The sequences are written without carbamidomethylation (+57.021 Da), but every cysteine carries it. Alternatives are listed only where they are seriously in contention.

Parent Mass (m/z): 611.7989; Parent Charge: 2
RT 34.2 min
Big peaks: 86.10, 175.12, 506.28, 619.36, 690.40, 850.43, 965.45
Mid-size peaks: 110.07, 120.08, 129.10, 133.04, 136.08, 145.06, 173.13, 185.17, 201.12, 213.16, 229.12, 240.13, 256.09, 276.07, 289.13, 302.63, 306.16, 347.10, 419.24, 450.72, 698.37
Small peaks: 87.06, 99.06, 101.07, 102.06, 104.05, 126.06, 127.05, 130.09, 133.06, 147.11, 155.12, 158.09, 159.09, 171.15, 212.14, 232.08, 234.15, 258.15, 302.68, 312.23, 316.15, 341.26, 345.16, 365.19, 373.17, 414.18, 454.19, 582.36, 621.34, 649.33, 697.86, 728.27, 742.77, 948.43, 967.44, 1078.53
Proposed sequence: GSLDCALSIMR (99%)
Modifications: only the fixed ones
Share of listed intensity explained: 71%
Protein: ADP/ATP translocase (A0A068Y8Z3)
Residues: 289-299
Neutral mass: 1221.583 Da
Ion assignments:
| m/z | ion |
|---|---|
| 86.10 | imm. L/I |
| 850.43 | y7 |
| 506.28 | y4 |
| 965.45 | y8 |
| 619.36 | y5 |
| 690.40 | y6 |
| 175.12 | y1 |
| 240.13 | b3-H2O |
| 306.16 | y2 |
| 201.12 | int(SL) |
| 173.13 | int(SL-CO) |
| 229.12 | int(LD) |
| 145.06 | b2 |
| 419.24 | y3 |
| 289.13 | y2-NH3 |
| 276.07 | int(DC) |
| 347.10 | int(DCA) |
| 133.04 | imm. C(cam) |
| 373.17 | b4 |
| 232.08 | int(CA) |
| 158.09 | y1-NH3 |
| 104.05 | imm. M |
| 258.15 | b3 |
| 127.05 | b2-H2O |
| 316.15 | int(SLD) |
| 345.16 | int(CAL) |
| 948.43 | y8-NH3 |
| 1078.53 | y9 |

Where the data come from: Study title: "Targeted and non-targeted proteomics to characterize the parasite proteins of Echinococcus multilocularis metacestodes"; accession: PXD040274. The sample was taken from Echinococcus multilocularis. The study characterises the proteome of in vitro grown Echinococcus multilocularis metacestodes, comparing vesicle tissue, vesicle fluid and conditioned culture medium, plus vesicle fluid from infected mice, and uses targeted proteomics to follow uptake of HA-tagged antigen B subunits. The sample: material: metacestode vesicle tissue; method: nanoLC C18, Q Exactive, data-dependent label-free. Proteins were digested with trypsin. For these spectra the fragmentation method was HCD.